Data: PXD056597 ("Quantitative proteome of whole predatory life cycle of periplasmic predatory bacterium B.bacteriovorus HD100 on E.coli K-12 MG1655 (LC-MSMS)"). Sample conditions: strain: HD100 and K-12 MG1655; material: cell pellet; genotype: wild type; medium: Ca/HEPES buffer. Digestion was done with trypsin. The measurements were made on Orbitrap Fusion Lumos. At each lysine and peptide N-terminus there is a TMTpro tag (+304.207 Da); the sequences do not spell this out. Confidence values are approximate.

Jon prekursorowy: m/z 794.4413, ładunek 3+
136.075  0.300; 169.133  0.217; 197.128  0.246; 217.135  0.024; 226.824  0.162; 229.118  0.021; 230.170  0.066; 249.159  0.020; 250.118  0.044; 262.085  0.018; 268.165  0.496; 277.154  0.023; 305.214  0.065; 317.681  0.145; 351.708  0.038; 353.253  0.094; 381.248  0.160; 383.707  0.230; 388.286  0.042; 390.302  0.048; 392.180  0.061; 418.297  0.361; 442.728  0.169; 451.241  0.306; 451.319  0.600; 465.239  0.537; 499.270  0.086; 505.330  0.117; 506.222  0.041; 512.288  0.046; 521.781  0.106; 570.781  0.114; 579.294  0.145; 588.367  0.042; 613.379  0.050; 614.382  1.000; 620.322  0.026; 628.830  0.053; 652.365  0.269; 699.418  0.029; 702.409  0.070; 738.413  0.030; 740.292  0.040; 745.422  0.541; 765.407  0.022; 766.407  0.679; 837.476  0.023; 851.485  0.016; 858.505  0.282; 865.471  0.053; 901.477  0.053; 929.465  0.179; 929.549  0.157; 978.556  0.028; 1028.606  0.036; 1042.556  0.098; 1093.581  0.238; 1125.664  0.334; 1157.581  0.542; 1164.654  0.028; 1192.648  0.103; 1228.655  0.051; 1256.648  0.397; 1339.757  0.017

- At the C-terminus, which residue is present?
  Lysine, written K.

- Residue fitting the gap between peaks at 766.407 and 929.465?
  With a residue mass of 163.063, tyrosine (Y) matches the gap of 163.058.

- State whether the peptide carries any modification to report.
  Yes, it carries oxidation on M3.

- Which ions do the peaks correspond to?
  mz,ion
451.319,y1
614.382,y2
745.422,y3
858.505,y4
929.549,y5
1028.606,y6
1125.664,y7
1339.757,y9
865.471,y12^2
418.297,b1
505.330,b2
652.365,b3
766.407,b4
929.465,b5
1042.556,b6
1157.581,b7
1256.648,b8
588.367,b3-CH4SO
702.409,b4-CH4SO
978.556,b6-CH4SO
1093.581,b7-CH4SO
1192.648,b8-CH4SO
390.302,a1
738.413,a4
901.477,a5
1228.655,a8
169.133,int VP-CO
197.128,int VP
229.118,int LD
249.159,int YL-CO
262.085,int M[Oxidation]N
268.165,int PVA
277.154,int YL
381.248,int PVAL
392.180,int YLD
506.222,int NYLD
512.288,int PVALM
136.075,imm. Y
305.214,tag ion

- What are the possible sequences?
  ISM[Oxidation]NYLDVPVALMYK
P(correct): 99%

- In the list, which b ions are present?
  b1, b2, b3, b4, b5, b6, b7 and b8.